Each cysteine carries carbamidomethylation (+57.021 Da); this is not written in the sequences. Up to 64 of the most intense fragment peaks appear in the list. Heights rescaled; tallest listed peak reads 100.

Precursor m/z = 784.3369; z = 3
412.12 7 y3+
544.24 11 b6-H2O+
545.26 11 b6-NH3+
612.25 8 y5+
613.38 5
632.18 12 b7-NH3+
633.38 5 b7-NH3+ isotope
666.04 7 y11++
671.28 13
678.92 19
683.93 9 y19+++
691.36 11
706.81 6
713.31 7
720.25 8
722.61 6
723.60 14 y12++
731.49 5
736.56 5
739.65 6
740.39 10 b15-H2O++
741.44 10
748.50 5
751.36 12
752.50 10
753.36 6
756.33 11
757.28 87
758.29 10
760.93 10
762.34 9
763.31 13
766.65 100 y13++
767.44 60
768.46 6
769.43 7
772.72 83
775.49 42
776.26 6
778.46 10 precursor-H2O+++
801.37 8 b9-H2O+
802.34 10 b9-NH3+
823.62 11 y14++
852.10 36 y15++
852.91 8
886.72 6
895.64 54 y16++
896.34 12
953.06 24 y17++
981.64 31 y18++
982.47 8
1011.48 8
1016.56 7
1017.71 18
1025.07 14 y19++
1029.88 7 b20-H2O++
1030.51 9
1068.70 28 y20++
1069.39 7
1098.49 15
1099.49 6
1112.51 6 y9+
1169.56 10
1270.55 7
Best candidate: QSSSGDSGISDAM[Oxidation]EELEEAHQK (firm)
Formula: C92H147N27O43S
Monoisotopic mass: 2349.9867 Da
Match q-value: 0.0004
Residues the ladder does not order: Q1-S2, A12-M13, E14-E17, E18-A19, H20-K22

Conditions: Sample details: run type: standard; material: synthetic tryptic peptide pool. Peptides were fragmented with CID and the spectra were recorded on Orbitrap Fusion ETD. Fragment masses are of low resolution, good to about 0.5 m/z. Sample: chemically synthesised peptides.